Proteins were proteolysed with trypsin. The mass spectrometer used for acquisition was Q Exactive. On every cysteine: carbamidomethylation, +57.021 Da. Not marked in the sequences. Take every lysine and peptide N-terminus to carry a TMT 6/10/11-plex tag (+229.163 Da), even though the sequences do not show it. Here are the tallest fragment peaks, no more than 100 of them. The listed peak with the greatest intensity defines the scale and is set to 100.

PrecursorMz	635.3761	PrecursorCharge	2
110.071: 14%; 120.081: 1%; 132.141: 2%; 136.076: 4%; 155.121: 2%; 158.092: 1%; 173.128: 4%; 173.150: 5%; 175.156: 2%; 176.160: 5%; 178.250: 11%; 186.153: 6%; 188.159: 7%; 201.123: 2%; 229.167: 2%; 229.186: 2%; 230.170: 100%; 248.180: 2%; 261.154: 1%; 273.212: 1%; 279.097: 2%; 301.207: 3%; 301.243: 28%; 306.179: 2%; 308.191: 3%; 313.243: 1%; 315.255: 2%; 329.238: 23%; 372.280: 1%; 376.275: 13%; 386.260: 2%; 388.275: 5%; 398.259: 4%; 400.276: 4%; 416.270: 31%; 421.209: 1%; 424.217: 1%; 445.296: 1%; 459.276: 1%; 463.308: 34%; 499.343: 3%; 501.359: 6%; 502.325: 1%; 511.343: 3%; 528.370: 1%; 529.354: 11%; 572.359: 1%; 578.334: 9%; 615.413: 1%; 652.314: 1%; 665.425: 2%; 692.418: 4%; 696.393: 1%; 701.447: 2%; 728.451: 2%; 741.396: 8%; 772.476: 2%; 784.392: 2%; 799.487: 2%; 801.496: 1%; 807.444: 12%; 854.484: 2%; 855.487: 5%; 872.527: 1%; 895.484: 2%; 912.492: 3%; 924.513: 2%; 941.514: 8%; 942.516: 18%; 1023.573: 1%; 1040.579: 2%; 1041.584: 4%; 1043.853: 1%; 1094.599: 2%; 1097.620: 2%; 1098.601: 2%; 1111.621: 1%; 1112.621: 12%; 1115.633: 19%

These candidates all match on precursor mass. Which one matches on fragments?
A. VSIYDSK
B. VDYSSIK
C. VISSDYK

Choice A (VSIYDSK).

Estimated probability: 0.99
Ions assigned:
230.17 whole tag
463.31 y2
416.27 b2
301.24 a1
329.24 b1
376.28 y1
807.44 b5
529.35 b3
578.33 y3
741.40 y4
941.51 y6
501.36 a3
388.28 a2
173.13 internal SI-CO
136.08 immonium Y
398.26 b2-H2O
692.42 b4
511.34 b3-H2O
279.10 internal YD
201.12 internal SI
854.48 y5
445.30 y2-H2O